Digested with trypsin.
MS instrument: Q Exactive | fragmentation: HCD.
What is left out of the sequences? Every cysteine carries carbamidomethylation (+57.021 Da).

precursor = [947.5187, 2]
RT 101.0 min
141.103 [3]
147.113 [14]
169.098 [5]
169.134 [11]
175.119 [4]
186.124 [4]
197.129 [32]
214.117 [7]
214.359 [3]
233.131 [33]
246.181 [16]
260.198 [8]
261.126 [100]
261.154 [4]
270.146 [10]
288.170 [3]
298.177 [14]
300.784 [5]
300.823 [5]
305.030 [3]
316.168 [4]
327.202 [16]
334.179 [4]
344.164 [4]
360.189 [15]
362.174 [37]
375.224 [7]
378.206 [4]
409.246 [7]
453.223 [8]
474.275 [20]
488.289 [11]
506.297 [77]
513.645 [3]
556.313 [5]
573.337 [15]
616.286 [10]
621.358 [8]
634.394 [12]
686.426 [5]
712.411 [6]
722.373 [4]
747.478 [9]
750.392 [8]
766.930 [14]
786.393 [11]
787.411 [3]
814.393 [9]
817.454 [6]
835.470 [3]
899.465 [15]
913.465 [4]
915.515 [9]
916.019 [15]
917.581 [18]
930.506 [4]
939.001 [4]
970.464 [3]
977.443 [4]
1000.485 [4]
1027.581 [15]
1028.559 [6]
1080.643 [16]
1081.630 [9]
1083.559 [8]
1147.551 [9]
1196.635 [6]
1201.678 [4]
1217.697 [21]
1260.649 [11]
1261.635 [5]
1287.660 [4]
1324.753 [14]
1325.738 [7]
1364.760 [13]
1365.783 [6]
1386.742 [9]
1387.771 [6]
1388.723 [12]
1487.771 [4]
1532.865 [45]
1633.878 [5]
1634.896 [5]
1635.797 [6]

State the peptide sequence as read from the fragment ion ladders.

The precursor ion (m/z 947.5187, charge 2+) has a neutral mass of 1893.023 Da.

We read the y series from the C-terminus, starting from water plus a proton (19.018):
y1 147.113: +128.095 = K
y2 246.181: +99.068 = V
y3 409.246: +163.065 = Y
y4 506.297: +97.051 = P
y5 634.394: +128.097 = K
y6 747.478: +113.084 = L/I
y8 917.581: +170.103 = possibly A + V, or G + L/I (order not shown)
y9 1080.643: +163.062 = Y
y10 1217.697: +137.054 = H
y11 1364.760: +147.063 = F
y13 1532.865: +168.105 = possibly A + P (order not shown)
Going from the last y ion to the whole peptide (MH+): 361.17 = residues not identified by this step

Stepping through the b ions from the N-terminus, beginning from a proton (1.007):
b2 261.126: +260.119 = possibly L/I + M(+15.99), or P + Y (order not shown)
b3 362.174: +101.048 = T
b 814.393: +452.219 = residues not identified by this step
b 977.443: +163.050 = Y
b 1147.551: +170.108 = possibly A + V, or G + L/I (order not shown)
b 1260.649: +113.098 = L/I

Putting the steps together: [260.119 Da]T[168.105 Da]FHY[170.108 Da]LKPYVK. This is not a full sequence. Mass does not tell L from I, so L stands for either.

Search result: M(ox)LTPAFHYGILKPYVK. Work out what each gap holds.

260.119 = M(ox)L (calculated 260.119)
168.105 = PA (calculated 168.090)
170.108 = GI (calculated 170.106)
Calculated mass 1893.022 Da; observed 1893.023 Da.

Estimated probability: 99%
Labelled peaks: {"y1": 147.113, "y2": 246.181, "y3": 409.246, "y4": 506.297, "y5": 634.394, "y6": 747.478, "y8": 917.581, "y9": 1080.643, "y10": 1217.697, "y11": 1364.760, "y13": 1532.865, "y13^2": 766.930, "y14": 1633.878, "y14^2": 817.454, "b2": 261.126, "b3": 362.174, "b7": 814.393, "b8": 977.443, "b10": 1147.551, "b11": 1260.649, "b12": 1388.723, "y4-H2O": 488.289, "b2-CH4SO": 197.129, "b3-CH4SO": 298.177, "b3-H2O": 344.164, "b7-CH4SO": 750.392, "b10-CH4SO": 1083.559, "a2": 233.131, "a3": 334.179, "a7": 786.393, "precursor-CH4SO^2": 915.515, "precursor-NH3^2": 939.001, "internal-PA-CO": 141.103, "internal-PA": 169.098, "internal-TPA": 270.146, "internal-PAF": 316.168, "internal-PYV": 360.189, "internal-PAFH": 453.223, "internal-PAFHY": 616.286, "precursor-CH4SO^2 iso1": 916.019}